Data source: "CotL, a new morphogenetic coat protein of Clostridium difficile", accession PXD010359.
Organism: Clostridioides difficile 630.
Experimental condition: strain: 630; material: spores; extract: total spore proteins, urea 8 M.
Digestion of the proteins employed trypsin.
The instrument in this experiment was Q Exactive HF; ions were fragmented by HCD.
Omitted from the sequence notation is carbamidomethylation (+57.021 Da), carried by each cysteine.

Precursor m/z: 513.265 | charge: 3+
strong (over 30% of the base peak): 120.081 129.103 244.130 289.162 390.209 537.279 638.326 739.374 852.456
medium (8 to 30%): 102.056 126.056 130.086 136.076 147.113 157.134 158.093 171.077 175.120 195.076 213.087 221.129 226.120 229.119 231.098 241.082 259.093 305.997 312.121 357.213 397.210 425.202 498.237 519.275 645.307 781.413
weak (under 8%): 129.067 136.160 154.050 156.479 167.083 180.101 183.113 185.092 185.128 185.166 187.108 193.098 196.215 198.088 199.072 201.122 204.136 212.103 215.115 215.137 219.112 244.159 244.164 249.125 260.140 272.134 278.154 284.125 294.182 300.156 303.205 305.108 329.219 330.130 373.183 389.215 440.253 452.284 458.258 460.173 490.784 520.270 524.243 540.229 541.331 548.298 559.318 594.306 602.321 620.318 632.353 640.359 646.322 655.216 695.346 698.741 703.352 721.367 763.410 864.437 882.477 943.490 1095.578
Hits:
1. EEAIDKITTFTGGR: very high, 99%
Modifications: none
Bond coverage: 11 of 13
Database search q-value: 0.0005
Species: Clostridioides difficile
Precursor neutral mass: 1536.773 Da
Stretches of unproven order: none
Ion assignments:
102.056: a_1
120.081: F immonium
157.134: internal-AI-CO
158.093: y_1-NH3
175.120: y_1
185.128: internal-AI
201.122: internal-ID-CO
215.115: y_2-NH3
215.137: internal-IT
221.129: internal-TF-CO
229.119: internal-ID
231.098: a_2
241.082: b_2-H2O
244.130: internal-DK
249.125: internal-TF
259.093: b_2
260.140: y_5-H2O^2
272.134: y_3-NH3
289.162: y_3
300.156: internal-AID
312.121: b_3-H2O
330.130: b_3
357.213: internal-IDK
373.183: y_4-NH3
390.209: y_4
425.202: b_4-H2O
458.258: internal-DKIT
490.784: y_9^2
537.279: y_5
540.229: b_5-H2O
548.298: y_10^2
620.318: y_6-H2O
638.326: y_6
640.359: y_12^2
721.367: y_7-H2O
739.374: y_7
781.413: b_7-H2O
852.456: y_8
1095.578: y_10